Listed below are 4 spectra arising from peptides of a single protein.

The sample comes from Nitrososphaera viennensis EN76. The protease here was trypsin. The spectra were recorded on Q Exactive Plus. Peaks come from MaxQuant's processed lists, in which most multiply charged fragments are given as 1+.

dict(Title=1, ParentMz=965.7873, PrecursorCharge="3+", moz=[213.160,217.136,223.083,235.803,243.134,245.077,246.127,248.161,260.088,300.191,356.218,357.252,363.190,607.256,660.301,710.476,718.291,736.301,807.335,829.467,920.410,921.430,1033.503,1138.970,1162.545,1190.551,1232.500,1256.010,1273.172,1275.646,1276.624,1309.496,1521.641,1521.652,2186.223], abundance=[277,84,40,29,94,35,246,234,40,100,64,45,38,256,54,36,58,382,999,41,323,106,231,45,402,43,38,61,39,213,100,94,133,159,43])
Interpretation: VISMGNKVDMDESDVLELLAEDEDTK, 0.99
Labelled peaks: b_2 at 213.160; int(LE) at 243.134; int(DE) at 245.077; y_2 at 248.161; b_3 at 300.191; int(LEL) at 356.218; y_3 at 363.190; y_5 at 607.256; b_12^2 at 660.301; y_6-H2O at 718.291; y_6 at 736.301; y_7 at 807.335; y_8 at 920.410; y_9 at 1033.503; y_10 at 1162.545; b_11 at 1190.551; b_14 at 1521.652

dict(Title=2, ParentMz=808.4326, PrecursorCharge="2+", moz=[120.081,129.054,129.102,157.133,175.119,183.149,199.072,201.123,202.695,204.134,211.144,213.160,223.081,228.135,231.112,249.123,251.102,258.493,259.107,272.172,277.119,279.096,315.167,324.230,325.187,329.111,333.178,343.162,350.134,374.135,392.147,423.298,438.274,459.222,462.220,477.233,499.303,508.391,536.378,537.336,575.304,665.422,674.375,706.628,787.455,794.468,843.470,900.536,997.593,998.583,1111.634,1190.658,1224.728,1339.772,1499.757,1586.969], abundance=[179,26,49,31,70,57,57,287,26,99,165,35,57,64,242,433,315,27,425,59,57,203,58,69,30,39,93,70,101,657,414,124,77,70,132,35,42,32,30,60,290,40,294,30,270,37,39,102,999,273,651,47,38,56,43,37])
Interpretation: EFDINPLLVLEEGK, 0.99
Labelled peaks: immonium F at 120.081; y_1-H2O at 129.102; int(PL-CO) at 183.149; y_2 at 204.134; int(PL) at 211.144; int(LV) at 213.160; int(IN) at 228.135; a_2 at 249.123; b_2-H2O at 259.107; b_2 at 277.119; y_3-H2O at 315.167; int(PLL) at 324.230; int(INP) at 325.187; y_3 at 333.178; int(DIN) at 343.162; b_3-H2O at 374.135; b_3 at 392.147; int(PLLV) at 423.298; int(INPL) at 438.274; y_4 at 462.220; y_9^2 at 499.303; int(PLLVL) at 536.378; y_5 at 575.304; int(PLLVLE) at 665.422; y_6 at 674.375; y_7 at 787.455; y_8 at 900.536; y_9 at 997.593; y_10 at 1111.634; y_11 at 1224.728; y_12 at 1339.772

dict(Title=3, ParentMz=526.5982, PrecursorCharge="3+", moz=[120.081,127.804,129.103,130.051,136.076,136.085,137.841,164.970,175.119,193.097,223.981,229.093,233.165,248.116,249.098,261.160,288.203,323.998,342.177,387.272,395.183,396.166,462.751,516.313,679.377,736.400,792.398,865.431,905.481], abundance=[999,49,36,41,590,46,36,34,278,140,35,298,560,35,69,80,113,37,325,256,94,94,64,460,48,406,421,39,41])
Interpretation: NNLLEEEGYEVLR, 0.99
Labelled peaks: immonium Y at 136.076; y_1 at 175.119; b_2 at 229.093; y_2 at 288.203; b_3 at 342.177; y_3 at 387.272; y_4 at 516.313; y_5 at 679.377; y_6 at 736.400

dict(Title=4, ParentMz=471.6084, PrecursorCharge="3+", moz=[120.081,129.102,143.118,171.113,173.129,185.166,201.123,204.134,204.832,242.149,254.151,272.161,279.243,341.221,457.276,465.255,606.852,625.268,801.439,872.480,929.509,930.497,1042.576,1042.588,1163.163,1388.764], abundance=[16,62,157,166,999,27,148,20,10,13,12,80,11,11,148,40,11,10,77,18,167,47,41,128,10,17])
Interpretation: SIAVIGASEKPGVGK, 0.99
Labelled peaks: y_1-H2O at 129.102; int(AV-CO) at 143.118; int(AV) at 171.113; a_2 at 173.129; b_2 at 201.123; y_2 at 204.134; int(IGA) at 242.149; b_3-H2O at 254.151; b_3 at 272.161; int(AVIG) at 341.221; y_5 at 457.276; y_10^2 at 465.255; y_13^2 at 606.852; y_8 at 801.439; y_9 at 872.480; y_10 at 929.509; y_11 at 1042.588

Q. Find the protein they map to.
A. Acetyl-CoA synthetase (ADP-forming) (NVIE_024650, A0A060HJJ1).

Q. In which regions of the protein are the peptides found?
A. SIAVIGASEKPGVGK (12-26), VISMGNKVDMDESDVLELLAEDEDTK (183-208), NNLLEEEGYEVLR (485-497), EFDINPLLVLEEGK (676-689).

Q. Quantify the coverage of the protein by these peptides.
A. 68 of 701 residues (10%).